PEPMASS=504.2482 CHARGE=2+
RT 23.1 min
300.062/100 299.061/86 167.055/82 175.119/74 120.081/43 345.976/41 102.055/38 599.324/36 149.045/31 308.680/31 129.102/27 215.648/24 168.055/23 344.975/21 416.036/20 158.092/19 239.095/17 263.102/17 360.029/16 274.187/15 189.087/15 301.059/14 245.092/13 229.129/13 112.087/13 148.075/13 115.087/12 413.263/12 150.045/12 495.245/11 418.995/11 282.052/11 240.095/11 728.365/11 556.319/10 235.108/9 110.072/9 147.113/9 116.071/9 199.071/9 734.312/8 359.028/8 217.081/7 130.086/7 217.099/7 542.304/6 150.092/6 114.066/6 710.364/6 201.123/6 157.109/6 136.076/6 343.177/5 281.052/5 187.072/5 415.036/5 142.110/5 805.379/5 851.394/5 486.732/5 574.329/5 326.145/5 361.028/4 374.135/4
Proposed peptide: [+27.9949]-FSEGERVR (low, 55%) / FS[+27.9949]EGERVR (very low, 35%)
Too few site-determining ions to place the modification firmly.
Precursor neutral mass: 1006.482 Da
Ion assignments (first sequence):
Imm-E: 102.055
Imm-R-17: 112.087
Imm-F: 120.081
a1: 148.075
y1-18: 157.109
y1-17: 158.092
y1: 175.119
a2: 235.108
b2-18: 245.092
b2: 263.102
y2: 274.187
y5(2+): 308.680
b3-18: 374.135
y3-17: 413.263
parent-18(2+): 495.245
y4-17: 542.304
y5-17: 599.324
y6-17: 728.365
b6: 734.312

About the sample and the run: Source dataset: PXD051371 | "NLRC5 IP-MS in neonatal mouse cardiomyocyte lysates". Source organism: Mus musculus. The digestion used trypsin. Mass spectrometer: Q Exactive HF. Fragmentation method: HCD.